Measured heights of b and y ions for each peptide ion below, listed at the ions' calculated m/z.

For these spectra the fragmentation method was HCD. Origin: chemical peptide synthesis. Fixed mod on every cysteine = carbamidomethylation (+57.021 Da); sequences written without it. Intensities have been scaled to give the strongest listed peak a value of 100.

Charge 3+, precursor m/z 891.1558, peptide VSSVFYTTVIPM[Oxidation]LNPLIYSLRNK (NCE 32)
187.108 18 b2
261.156 2 y2
274.140 19 b3
309.190 3 y5^2
373.208 6 b4
417.257 5 y3
520.277 4 b5
530.341 4 y4
552.332 6 y9^2
609.354 3 y10^2
617.373 12 y5
665.896 2 y11^2
683.340 4 b6
739.413 3 y12^2
780.436 36 y6
787.940 100 y13^2
844.482 27 y14^2
893.520 14 y7
894.016 5 y15^2
944.540 7 y16^2
995.064 9 y17^2
1006.604 4 y8
1076.595 7 y18^2
1103.657 50 y9
1150.130 3 y19^2
1217.700 18 y10
1330.784 11 y11
1477.820 2 y12
1574.872 55 y13
1687.956 5 y14

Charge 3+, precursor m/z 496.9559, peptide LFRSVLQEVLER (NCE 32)
175.119 29 y1
209.126 4 y3^2
258.661 6 y4^2
261.160 4 b2
302.184 5 b5^2
304.162 26 y2
358.726 6 b6^2
387.211 2 y6^2
417.246 90 y3
422.756 7 b7^2
487.277 9 b8^2
504.293 7 b4
516.314 76 y4
603.361 80 b5
614.854 15 y10^2
645.357 100 y5
688.388 18 y11^2
716.445 71 b6
773.415 39 y6
844.504 20 b7
886.499 3 y7
973.547 19 b8
1072.615 2 b9

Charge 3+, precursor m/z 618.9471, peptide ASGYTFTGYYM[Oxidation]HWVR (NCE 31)
159.076 62 b2
175.119 54 y1
216.098 16 b3
274.187 38 y2
372.684 7 y5^2
454.216 18 y6^2
460.267 28 y3
535.747 17 y7^2
564.258 64 y8^2
597.326 55 y4
614.782 100 y9^2
688.316 70 y10^2
738.840 86 y11^2
744.361 30 y5
820.372 12 y12^2
848.882 22 y13^2
892.398 7 y14^2
907.424 50 y6
1070.488 14 y7
1127.509 46 y8
1228.557 54 y9

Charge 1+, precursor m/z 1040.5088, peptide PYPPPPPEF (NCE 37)
261.123 8 b2
358.176 4 b3
392.182 27 y3
455.229 5 b4
489.234 100 y4
586.287 45 y5
683.340 25 y6
780.393 4 y7

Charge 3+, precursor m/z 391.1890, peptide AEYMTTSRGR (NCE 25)
175.119 3 y1
201.087 11 b2
339.188 8 y6^2
404.708 20 y7^2
486.240 100 y8^2
550.761 14 y9^2
677.369 1 y6